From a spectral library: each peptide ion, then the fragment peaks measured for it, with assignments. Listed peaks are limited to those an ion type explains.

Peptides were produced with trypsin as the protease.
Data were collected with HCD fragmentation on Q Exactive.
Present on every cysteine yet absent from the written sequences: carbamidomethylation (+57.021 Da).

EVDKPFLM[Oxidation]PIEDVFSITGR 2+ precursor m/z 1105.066
175.119	7	y1
201.123	15	a2
211.107	10	b2-H2O
229.118	5	b2
232.140	6	y2
326.134	15	b3-H2O
333.187	12	y3
344.144	6	b3
358.212	20	int PFL
446.271	4	y4
454.229	6	b4-H2O
472.239	5	b4
486.308	4	int KPFL
505.247	14	int PFLM[Oxidation]
533.304	9	y5
680.373	8	y6
698.349	4	b6-H2O
779.439	28	y7
801.447	4	a7
811.433	5	b7-H2O
829.446	6	b7
837.447	5	y15-CH4SO^2
837.949	7	y15-CH4SO^2 13C
869.446	10	y15^2
869.948	17	y15^2 13C
894.468	17	y8
901.494	6	y16-CH4SO^2
901.996	8	y16-CH4SO^2 13C
912.481	9	b8-CH4SO
933.494	5	y16^2
976.479	5	b8
1023.508	9	y9
1073.064	14	precursor-CH4SO^2
1096.056	5	precursor-H2O^2
1096.558	15	precursor-NH3^2
1233.646	100	y11
1316.683	32	y12-CH4SO
1380.682	15	y12
1381.685	16	y12 13C
1429.768	13	y13-CH4SO
1430.774	14	y13-CH4SO 13C
1493.763	5	y13
1494.767	8	y13 13C
1576.835	7	y14-CH4SO
1577.838	10	y14-CH4SO 13C
1673.888	54	y15-CH4SO
1674.890	79	y15-CH4SO 13C
1737.886	21	y15
1738.890	37	y15 13C
Conf.: 0.99

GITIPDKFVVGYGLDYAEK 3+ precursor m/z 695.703
147.113	17	y1
171.113	37	b2
171.149	9	int VV-CO
187.144	43	int IT-CO
193.097	23	int GY-CO
197.129	9	int IT-H2O
199.144	12	int VV
213.087	17	int PD
215.139	15	int IT
221.092	10	int GY
235.107	7	int YA
244.129	11	int DK
254.150	94	b3-H2O
258.145	20	y2-H2O
272.160	60	b3
276.155	13	y2
278.114	8	int GYG
279.098	7	int DY
286.140	10	int GLD
341.182	54	int PDK
347.192	28	y3
367.234	25	b4-H2O
391.196	6	int DKF
449.203	7	int YGLD
488.250	39	int PDKF
510.257	42	y4
587.319	50	int PDKFV
625.282	27	y5
686.386	33	int PDKFVV
738.364	17	y6
795.388	82	y7
850.929	30	y15^2
854.474	10	b8-H2O
872.488	37	b8
958.451	32	y8
971.555	36	b9
1015.473	100	y9
1114.542	44	y10
1127.649	7	b11
1213.613	21	y11
1360.677	17	y12
Conf.: 0.99